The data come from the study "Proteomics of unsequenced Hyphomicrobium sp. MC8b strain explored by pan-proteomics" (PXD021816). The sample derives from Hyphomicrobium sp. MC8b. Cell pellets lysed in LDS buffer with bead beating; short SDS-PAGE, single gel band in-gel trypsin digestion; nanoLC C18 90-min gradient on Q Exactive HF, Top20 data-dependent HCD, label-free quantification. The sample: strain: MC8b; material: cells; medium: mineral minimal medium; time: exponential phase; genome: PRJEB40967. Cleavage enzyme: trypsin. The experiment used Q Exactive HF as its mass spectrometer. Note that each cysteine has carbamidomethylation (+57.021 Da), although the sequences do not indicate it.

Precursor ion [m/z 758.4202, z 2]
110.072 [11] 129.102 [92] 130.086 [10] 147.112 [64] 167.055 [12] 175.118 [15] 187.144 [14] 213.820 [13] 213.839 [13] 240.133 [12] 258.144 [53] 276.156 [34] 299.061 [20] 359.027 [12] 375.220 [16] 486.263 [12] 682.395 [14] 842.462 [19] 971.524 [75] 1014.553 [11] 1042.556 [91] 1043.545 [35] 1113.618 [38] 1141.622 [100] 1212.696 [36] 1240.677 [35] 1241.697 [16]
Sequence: TLTRADLAEAVVEK [90%]
Calculated monoisotopic mass: 1514.8304 Da | Error: -3.0 ppm | Intensity explained: 76% | Cleavages seen: 6 of 13 | Protein match: Integration host factor subunit alpha (ihfA, A0A1I7NE67) | Neutral mass: 1514.826 Da
Identified fragments: y1 147.112; y2 276.156; y3 375.220; b8 842.462; b9 971.524; b9(2+) 486.263; b10 1042.556; b11 1141.622; b12 1240.677; y1-H2O 129.102; y1-NH3 130.086; y2-H2O 258.144; a2 187.144; a10 1014.553; a12 1212.696